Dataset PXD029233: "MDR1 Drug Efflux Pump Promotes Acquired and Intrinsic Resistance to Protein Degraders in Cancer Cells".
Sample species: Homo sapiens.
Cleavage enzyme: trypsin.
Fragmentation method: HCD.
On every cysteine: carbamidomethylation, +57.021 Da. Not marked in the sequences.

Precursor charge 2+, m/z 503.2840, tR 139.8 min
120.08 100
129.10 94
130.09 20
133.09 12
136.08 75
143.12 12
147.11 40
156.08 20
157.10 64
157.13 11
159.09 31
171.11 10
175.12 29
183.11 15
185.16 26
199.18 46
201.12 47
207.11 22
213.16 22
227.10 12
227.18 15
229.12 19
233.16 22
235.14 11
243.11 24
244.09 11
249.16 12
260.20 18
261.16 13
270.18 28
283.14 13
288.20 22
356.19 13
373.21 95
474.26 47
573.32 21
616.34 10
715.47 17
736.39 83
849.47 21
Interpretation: [Carbamyl]-LIYVTPEK - 85% / other - 15%
Mass error: -0.8 ppm | Explained intensity: 56% | Bonds covered: 6 of 7 | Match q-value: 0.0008 | Observed mass: 1004.553 Da | Order not fixed by the main ion series: P6-E7
Peak assignments:
120.08 100 unassigned
129.10 94 a1+
130.09 20 y1-NH3+
133.09 12 unassigned
136.08 75 imm. Y
143.12 12 unassigned
147.11 40 y1+
156.08 20 unassigned
157.10 64 b1+
157.13 11 unassigned
159.09 31 unassigned
171.11 10 unassigned
175.12 29 unassigned
183.11 15 internal VT-H2O
185.16 26 unassigned
199.18 46 unassigned
201.12 47 internal VT
207.11 22 unassigned
213.16 22 unassigned
227.10 12 internal PE
227.18 15 unassigned
229.12 19 y4-NH3++
233.16 22 unassigned
235.14 11 unassigned
243.11 24 unassigned
244.09 11 unassigned
249.16 12 unassigned
260.20 18 unassigned
261.16 13 unassigned
270.18 28 b2+
283.14 13 unassigned
288.20 22 unassigned
356.19 13 unassigned
373.21 95 y3+
474.26 47 y4+
573.32 21 y5+
616.34 10 unassigned
715.47 17 unassigned
736.39 83 y6+
849.47 21 y7+